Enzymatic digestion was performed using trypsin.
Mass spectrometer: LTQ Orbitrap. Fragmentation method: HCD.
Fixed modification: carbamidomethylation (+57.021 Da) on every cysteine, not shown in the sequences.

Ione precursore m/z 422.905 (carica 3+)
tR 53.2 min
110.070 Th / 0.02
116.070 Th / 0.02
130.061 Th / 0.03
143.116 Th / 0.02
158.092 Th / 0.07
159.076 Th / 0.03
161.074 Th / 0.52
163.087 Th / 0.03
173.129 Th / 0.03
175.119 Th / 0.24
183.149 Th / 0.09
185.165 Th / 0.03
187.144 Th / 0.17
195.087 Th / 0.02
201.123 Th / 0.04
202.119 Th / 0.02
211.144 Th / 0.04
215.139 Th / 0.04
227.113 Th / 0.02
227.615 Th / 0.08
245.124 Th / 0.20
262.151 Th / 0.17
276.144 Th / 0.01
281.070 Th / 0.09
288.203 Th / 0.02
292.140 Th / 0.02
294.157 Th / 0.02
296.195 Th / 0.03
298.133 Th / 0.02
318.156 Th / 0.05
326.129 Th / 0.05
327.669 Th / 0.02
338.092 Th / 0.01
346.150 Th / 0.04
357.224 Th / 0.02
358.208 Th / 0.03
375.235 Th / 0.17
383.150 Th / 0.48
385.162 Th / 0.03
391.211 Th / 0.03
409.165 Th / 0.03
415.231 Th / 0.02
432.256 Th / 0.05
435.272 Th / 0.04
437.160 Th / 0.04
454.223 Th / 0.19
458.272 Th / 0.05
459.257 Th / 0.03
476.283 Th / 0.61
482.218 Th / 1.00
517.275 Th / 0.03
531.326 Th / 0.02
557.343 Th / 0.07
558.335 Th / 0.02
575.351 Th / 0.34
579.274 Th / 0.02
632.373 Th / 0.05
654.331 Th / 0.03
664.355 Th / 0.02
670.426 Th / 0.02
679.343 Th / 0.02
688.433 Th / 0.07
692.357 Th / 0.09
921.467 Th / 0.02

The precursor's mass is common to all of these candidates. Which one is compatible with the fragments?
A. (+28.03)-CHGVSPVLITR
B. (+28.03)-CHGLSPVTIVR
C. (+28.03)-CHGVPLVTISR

(C)
Totals of matched b and y ions: 4 for A, 4 for B and 11 for C.

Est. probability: 0.90
Peak annotations: 110.070 Imm-H; 158.092 y(1)-NH3; 161.074 a(1); 173.129 VT-CO internal; 175.119 y(1); 183.149 PL-CO internal; 187.144 TI-CO internal; 195.087 HG internal; 201.123 VT internal; 211.144 PL internal; 215.139 TI internal; 245.124 y(2)-NH3; 262.151 y(2); 294.157 HGV internal; 298.133 a(2); 326.129 b(2); 357.224 y(3)-H2O; 358.208 y(3)-NH3; 375.235 y(3); 383.150 b(3); 391.211 HGVP internal; 454.223 a(4); 458.272 y(4)-H2O; 459.257 y(4)-NH3; 476.283 y(4); 482.218 b(4); 557.343 y(5)-H2O; 575.351 y(5); 579.274 b(5); 670.426 y(6)-H2O; 688.433 y(6); 692.357 b(6)